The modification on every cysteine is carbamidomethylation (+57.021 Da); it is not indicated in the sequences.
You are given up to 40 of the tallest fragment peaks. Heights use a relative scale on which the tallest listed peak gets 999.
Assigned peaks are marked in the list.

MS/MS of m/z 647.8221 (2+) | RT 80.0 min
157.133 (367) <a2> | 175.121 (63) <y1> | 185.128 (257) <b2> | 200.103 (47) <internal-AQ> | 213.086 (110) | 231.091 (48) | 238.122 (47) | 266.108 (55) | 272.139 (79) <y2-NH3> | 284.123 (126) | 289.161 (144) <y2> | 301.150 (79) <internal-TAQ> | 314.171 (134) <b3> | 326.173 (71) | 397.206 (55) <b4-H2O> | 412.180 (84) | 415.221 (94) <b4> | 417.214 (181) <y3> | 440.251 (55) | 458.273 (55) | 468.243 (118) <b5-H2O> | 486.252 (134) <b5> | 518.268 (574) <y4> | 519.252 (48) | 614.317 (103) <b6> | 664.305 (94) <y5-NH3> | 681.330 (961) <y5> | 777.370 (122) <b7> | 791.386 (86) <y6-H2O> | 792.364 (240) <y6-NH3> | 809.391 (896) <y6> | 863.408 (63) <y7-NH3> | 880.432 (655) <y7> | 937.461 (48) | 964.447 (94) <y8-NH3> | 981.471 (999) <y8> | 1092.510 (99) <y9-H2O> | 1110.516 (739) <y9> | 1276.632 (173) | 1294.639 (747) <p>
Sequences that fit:
#1 ALETAQYTQNR (prob. 0.99)
Mods: none; Molecular formula: C54H87N17O20; Mass error: -1.3 ppm; Explained intensity: 90%; Bond coverage: 9 of 10; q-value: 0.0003; Neutral mass: 1293.630 Da; Stretches of unproven order: A1-L2

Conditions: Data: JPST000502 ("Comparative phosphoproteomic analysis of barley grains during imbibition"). Experimental condition: organism: Hordeum vulgare; strain: Golden Promise; material: embryo; extract: phosphopeptide enrichment (HAMMOC, titania). Proteolytic enzyme: trypsin. Tandem mass spectra were obtained on TripleTOF 5600.